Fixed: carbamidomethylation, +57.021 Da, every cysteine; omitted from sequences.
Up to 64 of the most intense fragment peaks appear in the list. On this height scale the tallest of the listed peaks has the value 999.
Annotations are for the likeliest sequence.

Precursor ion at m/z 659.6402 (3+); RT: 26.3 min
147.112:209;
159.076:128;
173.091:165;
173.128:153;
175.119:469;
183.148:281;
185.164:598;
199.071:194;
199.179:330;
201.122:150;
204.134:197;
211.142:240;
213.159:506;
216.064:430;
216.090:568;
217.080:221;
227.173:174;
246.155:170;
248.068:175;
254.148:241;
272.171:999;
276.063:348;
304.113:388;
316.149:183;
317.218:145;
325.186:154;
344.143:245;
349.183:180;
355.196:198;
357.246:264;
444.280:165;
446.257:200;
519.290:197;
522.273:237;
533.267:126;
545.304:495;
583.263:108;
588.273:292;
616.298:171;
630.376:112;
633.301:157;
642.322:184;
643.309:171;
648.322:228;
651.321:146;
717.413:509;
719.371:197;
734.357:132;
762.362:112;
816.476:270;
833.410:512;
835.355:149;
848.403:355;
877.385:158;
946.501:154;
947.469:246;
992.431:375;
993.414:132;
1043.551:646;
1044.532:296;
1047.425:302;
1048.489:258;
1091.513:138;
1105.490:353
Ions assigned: y(1) (147.112) | y(3) (357.246) | y(4) (444.280) | y(12)-NH3++ (616.298) | y(6) (630.376) | y(7) (717.413) | y(15)++ (762.362) | y(8) (816.476)
Leading candidate: NHSDSSTSESEVSSVSPIK
Match confidence: 90%
Modified residues: none | Intensity explained: 11%

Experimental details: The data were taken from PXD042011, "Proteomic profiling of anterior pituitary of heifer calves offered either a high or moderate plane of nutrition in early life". In terms of species, the sample is from Bos taurus. Recorded for this sample: material: anterior pituitary; time: 21 weeks of age. The proteins had been digested by trypsin. Mass spectrometer: Q Exactive HF. Fragmentation method: HCD.